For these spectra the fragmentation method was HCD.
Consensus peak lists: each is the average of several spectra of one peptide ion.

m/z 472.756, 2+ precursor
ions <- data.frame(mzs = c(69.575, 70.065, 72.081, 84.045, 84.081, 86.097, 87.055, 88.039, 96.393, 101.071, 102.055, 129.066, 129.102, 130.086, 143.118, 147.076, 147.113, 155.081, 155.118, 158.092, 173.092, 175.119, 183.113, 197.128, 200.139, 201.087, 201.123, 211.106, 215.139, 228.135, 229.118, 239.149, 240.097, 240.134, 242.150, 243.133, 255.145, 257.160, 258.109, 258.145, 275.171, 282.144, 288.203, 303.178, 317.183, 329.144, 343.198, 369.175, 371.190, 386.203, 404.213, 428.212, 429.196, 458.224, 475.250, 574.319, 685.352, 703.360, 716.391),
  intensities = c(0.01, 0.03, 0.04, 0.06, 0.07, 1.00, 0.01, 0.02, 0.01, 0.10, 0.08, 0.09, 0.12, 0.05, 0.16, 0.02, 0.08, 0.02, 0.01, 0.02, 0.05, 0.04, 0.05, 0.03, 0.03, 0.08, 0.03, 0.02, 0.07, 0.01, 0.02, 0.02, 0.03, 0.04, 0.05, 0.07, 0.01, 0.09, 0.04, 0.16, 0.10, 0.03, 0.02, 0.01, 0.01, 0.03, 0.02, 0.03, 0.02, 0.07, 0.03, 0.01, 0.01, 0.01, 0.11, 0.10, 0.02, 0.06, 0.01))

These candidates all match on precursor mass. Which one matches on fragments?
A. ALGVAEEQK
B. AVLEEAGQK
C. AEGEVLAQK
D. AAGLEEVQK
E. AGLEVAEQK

Answer: E

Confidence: high, 99%
Assigned peaks: y1 (147.113), y2 (275.171), y3 (404.213), y4 (475.250), y5 (574.319), y6 (703.360), b2 (129.066), b3 (242.150), b4 (371.190), y1-H2O (129.102), y1-NH3 (130.086), y2-H2O (257.160), y2-NH3 (258.145), y3-H2O (386.203), y4-NH3 (458.224), y6-H2O (685.352), a2 (101.071), a4 (343.198), internal AE-CO (173.092), internal AE (201.087), internal EV-CO (201.123), internal EV-H2O (211.106), internal LE-CO (215.139), internal EV (229.118), internal EQ-H2O (240.097), internal LE (243.133), internal EQ (258.109), internal AEQ (329.144), internal VAEQ (428.212), internal EVAE (429.196), imm(V) (72.081), imm(E-H2O) (84.045), imm(K-NH3) (84.081), imm(L/I) (86.097), imm(E) (102.055)